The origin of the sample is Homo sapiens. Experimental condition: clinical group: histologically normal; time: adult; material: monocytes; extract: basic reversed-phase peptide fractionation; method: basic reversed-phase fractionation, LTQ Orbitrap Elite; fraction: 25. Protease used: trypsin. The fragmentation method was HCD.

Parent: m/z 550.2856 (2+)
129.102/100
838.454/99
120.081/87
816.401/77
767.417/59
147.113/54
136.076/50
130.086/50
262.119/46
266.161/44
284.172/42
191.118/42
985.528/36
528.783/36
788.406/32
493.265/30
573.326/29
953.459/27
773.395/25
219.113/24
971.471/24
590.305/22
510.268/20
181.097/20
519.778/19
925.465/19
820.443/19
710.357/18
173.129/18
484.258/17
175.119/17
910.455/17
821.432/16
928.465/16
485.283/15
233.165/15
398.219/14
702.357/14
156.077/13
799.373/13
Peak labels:
- 147.11: y1 +K
- 284.17: y2 +H
- 510.27: y4 +PE
- 767.42: y6 +TR
- 838.45: y7 +A
- 985.53: y8 +F
- 493.27: y8++
- 262.12: b2 +(+43.01)-AF
- 590.31: b5 +ATR
- 816.40: b7 +PE
- 953.46: b8 +H
- 129.10: y1-H2O
- 130.09: y1-NH3
- 266.16: y2-H2O
- 820.44: y7-H2O
- 821.43: y7-NH3
- 484.26: y8-H2O++
- 799.37: b7-NH3
- 788.41: a7
- 925.47: a8
- 191.12: int(FA-CO)
- 219.11: int(FA)
- 120.08: imm F
Match: (+43.01)-AFATRPEHK - 99%
Mods: carbamylation on the N-terminus | Calculated monoisotopic mass: 1098.5570 Da | Explained intensity: 73% | Taxon: Homo sapiens | Residues the ladder does not order: T4-R5, P6-E7